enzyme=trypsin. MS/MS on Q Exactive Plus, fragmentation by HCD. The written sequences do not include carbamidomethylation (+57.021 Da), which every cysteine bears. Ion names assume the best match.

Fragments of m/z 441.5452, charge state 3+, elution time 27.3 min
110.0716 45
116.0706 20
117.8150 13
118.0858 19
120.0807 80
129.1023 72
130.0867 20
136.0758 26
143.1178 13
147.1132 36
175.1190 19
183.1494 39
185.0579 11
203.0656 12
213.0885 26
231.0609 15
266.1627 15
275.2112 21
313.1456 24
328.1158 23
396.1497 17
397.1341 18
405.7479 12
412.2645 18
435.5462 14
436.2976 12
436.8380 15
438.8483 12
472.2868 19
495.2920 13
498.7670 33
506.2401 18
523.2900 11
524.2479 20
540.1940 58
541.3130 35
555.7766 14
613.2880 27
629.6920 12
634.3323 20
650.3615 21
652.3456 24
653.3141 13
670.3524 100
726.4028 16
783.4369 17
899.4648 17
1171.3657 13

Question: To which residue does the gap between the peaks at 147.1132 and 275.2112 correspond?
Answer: Subtraction gives 128.0980, which matches the residue mass of lysine (K) (128.0950).

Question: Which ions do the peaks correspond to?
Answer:
y_1 147.1132
y_2 275.2112
y_3 412.2645
y_4 541.3130
y_5 670.3524
y_6 783.4369
y_9++ 555.7766
y_10++ 613.2880
b_2 213.0885
b_3 328.1158
b_5 540.1940
y_1-H2O 129.1023
y_1-NH3 130.0867
y_4-H2O 523.2900
y_5-H2O 652.3456
y_5-NH3 653.3141
precursor-H2O+++ 435.5462
internal-DD-CO 203.0656
internal-DD 231.0609
internal-HK 266.1627
internal-EEH 396.1497
internal-EEHK 524.2479
H immonium 110.0716

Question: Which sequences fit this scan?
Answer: PDDDPIEEHKK
Estimated confidence: firm, 99%

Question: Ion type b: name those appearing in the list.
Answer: b2, b3 and b5.

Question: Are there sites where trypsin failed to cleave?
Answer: Yes, 1; the enzyme did not cut after K10.

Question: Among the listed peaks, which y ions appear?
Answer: y1, y2, y3, y4, y5, y6, y9 and y10.